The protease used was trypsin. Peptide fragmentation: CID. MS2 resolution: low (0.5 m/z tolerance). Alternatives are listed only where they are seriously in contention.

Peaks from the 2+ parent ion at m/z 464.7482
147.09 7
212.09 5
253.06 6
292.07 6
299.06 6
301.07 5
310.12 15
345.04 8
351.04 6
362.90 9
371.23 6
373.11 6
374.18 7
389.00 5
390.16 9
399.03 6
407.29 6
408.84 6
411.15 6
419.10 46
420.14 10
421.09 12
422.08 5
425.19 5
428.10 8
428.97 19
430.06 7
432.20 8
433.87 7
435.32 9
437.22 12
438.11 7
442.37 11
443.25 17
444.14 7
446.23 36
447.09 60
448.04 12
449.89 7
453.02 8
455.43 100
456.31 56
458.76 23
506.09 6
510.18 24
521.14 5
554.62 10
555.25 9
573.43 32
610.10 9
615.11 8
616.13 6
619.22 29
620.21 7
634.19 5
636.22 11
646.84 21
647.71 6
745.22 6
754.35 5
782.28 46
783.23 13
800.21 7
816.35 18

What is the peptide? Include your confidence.
RFDSLYK - probable, 85%

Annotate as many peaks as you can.
147.09 y1; 292.07 y2-H2O; 310.12 y2; 419.10 b3; 420.14 b3 M+1; 455.43 prec-H2O^2; 506.09 b4; 510.18 y4; 619.22 b5; 620.21 b5 M+1; 782.28 b6; 783.23 b6 M+1

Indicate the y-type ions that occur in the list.
y1, y2 and y4.